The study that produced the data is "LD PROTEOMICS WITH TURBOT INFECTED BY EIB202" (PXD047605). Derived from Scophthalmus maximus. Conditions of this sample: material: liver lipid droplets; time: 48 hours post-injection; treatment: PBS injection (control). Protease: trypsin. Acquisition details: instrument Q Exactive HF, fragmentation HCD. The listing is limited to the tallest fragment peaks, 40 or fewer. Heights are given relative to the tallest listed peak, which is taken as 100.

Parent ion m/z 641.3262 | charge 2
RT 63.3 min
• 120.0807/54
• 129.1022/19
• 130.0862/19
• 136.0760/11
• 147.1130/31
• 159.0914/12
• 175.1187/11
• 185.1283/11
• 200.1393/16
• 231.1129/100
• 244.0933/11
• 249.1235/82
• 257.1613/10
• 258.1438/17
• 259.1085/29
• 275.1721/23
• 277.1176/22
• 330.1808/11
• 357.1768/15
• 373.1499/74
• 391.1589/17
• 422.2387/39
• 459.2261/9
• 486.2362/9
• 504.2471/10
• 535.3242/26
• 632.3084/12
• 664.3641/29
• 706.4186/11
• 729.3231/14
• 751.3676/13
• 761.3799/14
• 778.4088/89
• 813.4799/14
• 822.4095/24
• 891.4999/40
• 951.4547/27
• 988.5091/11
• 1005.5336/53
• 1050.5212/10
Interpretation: EFNLNELFQK
Probability correct: 99%
Other contenders: -
Modifications: none; Calculated mass: 1280.6401 Da; Precursor mass error: -1.8 ppm; Share of listed intensity explained: 72%; Cleavages seen: 8 of 9; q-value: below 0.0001; Precursor neutral mass: 1280.638 Da
Assigned peaks: y6 at 778.41 | a2 at 249.12 | b3-H2O at 373.15 | immonium F at 120.08 | y8 at 1005.53 | y7 at 891.50 | y3 at 422.24 | y1 at 147.11 | b2-H2O at 259.11 | y5 at 664.36 | y4 at 535.32 | y2 at 275.17 | b2 at 277.12 | y1-H2O at 129.10 | y1-NH3 at 130.09 | y2-NH3 at 258.14 | b3 at 391.16 | internal LNE at 357.18 | b6-H2O at 729.32 | y6-NH3 at 761.38 | y8-NH3 at 988.51 | internal NE at 244.09 | b4 at 504.25 | y2-H2O at 257.16 | b4-H2O at 486.24